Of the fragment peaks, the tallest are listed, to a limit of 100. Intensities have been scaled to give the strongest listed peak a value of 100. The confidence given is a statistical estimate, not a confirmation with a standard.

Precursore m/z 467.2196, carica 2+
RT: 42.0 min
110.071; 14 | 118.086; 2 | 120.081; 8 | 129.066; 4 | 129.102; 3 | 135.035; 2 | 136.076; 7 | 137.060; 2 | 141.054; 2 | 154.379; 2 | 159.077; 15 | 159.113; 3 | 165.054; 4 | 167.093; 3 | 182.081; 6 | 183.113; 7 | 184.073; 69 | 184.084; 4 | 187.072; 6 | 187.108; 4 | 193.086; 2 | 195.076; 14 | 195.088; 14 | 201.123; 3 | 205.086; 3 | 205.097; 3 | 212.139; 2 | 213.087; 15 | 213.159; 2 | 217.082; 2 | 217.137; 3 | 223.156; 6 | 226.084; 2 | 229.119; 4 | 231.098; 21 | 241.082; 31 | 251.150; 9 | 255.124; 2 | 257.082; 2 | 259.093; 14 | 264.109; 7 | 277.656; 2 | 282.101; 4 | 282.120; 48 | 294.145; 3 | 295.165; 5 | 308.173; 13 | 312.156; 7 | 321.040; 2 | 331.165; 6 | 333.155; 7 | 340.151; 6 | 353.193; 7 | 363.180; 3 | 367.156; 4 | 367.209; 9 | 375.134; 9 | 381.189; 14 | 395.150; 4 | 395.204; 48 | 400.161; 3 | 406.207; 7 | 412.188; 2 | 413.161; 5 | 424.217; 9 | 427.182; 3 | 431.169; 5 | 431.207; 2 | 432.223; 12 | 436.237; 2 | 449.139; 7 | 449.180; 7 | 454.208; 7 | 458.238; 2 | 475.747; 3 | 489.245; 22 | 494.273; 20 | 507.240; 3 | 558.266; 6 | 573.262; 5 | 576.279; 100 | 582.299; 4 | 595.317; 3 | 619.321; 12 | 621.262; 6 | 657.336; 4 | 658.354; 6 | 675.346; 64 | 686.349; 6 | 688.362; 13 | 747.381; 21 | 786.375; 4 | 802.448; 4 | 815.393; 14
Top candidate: EEVSGHLY, almost certain
Elemental formula: C41H60N10O15 | Calculated monoisotopic mass: 932.4240 Da | Precursor mass error: +0.7 ppm | Matched intensity: 49% | Organism: Homo sapiens | Residues whose order the peaks leave open: none
Peak assignments: imm. H 110.071, imm. Y 136.076, y1 182.081, a2 231.098, b2-H2O 241.082, b2 259.093, int(SGH-H2O) 264.109, int(SGH) 282.120, y2 295.165, int(GHL) 308.173, b3-H2O 340.151, int(VSGH) 381.189, int(SGHL) 395.204, b4-H2O 427.182, y3 432.223, y4 489.245, y5-H2O 558.266, y5 576.279, b6-H2O 621.262, y6-H2O 657.336, y6 675.346, y7-H2O 786.375

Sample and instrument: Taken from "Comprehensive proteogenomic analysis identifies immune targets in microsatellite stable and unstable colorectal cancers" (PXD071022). The biological source of the sample is Homo sapiens. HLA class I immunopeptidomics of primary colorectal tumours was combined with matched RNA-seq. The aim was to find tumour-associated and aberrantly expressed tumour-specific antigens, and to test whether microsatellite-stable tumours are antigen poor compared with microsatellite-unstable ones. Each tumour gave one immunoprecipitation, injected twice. Sample conditions: material: primary tumor tissue (large intestine); clinical group: colorectal adenocarcinoma; extract: HLA class I peptides (W6/32 immunoprecipitation). Prep note: protease digestion skipped. Instrument of acquisition: Orbitrap Ascend.